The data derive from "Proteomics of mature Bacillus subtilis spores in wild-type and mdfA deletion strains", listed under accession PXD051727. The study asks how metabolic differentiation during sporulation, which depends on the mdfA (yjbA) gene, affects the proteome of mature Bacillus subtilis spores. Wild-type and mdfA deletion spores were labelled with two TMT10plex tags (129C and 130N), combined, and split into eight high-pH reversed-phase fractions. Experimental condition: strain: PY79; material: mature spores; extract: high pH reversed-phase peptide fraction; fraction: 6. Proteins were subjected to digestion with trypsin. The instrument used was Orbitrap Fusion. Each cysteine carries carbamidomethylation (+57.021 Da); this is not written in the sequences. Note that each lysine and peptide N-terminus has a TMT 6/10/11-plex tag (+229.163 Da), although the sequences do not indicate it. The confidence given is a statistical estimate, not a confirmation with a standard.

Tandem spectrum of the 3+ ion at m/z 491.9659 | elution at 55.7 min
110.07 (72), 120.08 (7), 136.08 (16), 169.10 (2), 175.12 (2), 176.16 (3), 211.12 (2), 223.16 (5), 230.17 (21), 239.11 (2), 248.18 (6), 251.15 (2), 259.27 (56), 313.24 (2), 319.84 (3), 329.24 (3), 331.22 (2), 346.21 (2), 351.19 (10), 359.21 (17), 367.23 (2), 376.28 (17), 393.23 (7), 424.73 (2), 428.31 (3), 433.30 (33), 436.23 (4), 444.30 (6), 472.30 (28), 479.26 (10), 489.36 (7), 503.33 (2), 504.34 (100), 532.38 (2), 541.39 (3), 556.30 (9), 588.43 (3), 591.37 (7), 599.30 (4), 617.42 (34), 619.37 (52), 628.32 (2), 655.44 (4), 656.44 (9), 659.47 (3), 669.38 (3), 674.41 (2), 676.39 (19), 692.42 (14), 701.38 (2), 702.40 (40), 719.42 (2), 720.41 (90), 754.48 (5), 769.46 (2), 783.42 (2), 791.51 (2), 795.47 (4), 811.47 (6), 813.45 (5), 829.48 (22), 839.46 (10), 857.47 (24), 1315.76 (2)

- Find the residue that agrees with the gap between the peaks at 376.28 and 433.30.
  The separation is 57.02, consistent with glycine (G) at residue mass 57.02.

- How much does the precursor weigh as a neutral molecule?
  1472.876 Da. Working: subtract the proton mass 1.00728 from the m/z, then multiply by 3.

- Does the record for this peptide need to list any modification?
  None.

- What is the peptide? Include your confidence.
  EIFTHIAGK, 99%

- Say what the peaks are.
  110.07 is imm(H); 120.08 is imm(F); 211.12 is int(TH-CO); 223.16 is int(HI-CO); 230.17 is whole tag; 239.11 is int(TH); 251.15 is int(HI); 331.22 is a1; 359.21 is b1; 376.28 is y1; 433.30 is y2; 444.30 is a2; 472.30 is b2; 504.34 is y3; 591.37 is a3; 617.42 is y4; 619.37 is b3; 692.42 is a4; 702.40 is b4-H2O; 720.41 is b4; 754.48 is y5; 829.48 is a5; 839.46 is b5-H2O; 857.47 is b5

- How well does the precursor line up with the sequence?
  Calculation gives m/z 491.9658, hence an error of +0.1 ppm.

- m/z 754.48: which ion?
  The signal at m/z 754.48 is annotated y5: the last 5 residues (HIAGK), charge 1+.

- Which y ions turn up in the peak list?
  y1, y2, y3, y4 and y5.